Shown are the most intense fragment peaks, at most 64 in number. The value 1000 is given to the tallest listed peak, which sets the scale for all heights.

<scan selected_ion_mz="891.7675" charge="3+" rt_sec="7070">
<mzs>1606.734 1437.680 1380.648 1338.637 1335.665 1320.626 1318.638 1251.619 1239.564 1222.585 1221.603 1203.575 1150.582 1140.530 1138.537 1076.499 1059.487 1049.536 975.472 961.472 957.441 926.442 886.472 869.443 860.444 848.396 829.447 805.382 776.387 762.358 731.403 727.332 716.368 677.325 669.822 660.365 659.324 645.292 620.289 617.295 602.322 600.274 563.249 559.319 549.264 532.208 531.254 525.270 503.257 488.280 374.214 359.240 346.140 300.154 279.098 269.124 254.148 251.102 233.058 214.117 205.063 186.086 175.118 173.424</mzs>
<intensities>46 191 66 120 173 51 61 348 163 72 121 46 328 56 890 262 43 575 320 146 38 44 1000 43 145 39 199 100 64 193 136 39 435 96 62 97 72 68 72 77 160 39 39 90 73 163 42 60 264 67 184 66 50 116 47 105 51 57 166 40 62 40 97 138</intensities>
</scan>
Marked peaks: [(175.12, "y1"), (186.09, "int(QG)"), (214.12, "int(VN)"), (251.10, "int(DY-28)"), (279.10, "int(DY)"), (300.15, "int(VEA)"), (374.21, "y3"), (503.26, "y4"), (525.27, "y9^2"), (531.25, "b6-18"), (549.26, "b6"), (602.32, "y5"), (677.33, "b7"), (716.37, "y6"), (805.38, "b8"), (829.45, "y7"), (848.40, "y15-17^2"), (869.44, "y8-17"), (886.47, "y8"), (926.44, "y17-17^2"), (961.47, "b10"), (1049.54, "y9"), (1076.50, "b11"), (1150.58, "y10"), (1239.56, "b12"), (1318.64, "y12-17"), (1320.63, "b13-18"), (1335.67, "y12"), (1338.64, "b13"), (1606.73, "b16-18")]
Possible sequences:
#1 LGSSGFQQGVDYVNATYGLNVEAQR | very high, 99%
Theoretical neutral mass: 2672.2831 Da | Precursor error: -0.9 ppm | Explained intensity: 54% | Backbone bonds with an ion: 16 of 24 | Protein match: Basic membrane protein (CLOSTASPAR_02179, C0CYV2) | Residues: 198-222 | Species: [Clostridium] asparagiforme | Observed mass: 2672.281 Da

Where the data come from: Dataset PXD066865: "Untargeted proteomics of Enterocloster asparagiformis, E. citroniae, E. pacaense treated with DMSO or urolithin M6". Conditions of this sample: material: cell lysate; treatment: vehicle (DMSO); time: 4 h. Digested with trypsin. Analysis was carried out on Orbitrap Fusion.